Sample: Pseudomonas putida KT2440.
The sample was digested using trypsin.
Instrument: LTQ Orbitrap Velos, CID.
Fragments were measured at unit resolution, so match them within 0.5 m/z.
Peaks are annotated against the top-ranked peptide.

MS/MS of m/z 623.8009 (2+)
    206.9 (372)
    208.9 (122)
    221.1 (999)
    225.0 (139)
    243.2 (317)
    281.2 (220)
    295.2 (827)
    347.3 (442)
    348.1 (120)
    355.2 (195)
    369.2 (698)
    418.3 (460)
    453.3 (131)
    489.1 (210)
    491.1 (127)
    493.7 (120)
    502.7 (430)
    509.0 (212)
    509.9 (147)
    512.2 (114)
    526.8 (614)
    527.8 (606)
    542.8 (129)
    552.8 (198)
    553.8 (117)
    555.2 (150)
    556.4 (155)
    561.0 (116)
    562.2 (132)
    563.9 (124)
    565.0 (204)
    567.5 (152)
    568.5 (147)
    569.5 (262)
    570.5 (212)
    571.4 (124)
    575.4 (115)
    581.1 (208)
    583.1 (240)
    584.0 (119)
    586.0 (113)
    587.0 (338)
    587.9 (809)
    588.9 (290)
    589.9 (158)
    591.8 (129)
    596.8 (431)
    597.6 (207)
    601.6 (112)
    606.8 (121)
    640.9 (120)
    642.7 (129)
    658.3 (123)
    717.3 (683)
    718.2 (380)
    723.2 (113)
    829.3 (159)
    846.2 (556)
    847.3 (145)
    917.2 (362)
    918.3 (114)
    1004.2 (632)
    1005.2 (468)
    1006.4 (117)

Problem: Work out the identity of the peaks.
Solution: 717.3 y7; 1004.2 y10; 846.2 y8; 1005.2 y10+i; 418.3 y4; 347.3 y3; 502.7 y10^2; 718.2 y7+i; 917.2 y9; 243.2 b2; 489.1 y5; 829.3 b8; 567.5 y11^2; 847.3 y8+i; 225.0 b2-H2O; 512.2 b5-H2O; 918.3 y9+i

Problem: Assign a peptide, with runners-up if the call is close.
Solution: LESAENNAATAR
Confidence: firm, 99%

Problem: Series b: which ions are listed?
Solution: b2 and b8.

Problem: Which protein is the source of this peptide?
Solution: Lipoprotein OprI (PP_3236, Q88HW7), residues 32 to 43.

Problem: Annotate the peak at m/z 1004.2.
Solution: m/z: 1004.2 | Ion: y10 | Description: the last 10 residues (SAENNAATAR), charge 1+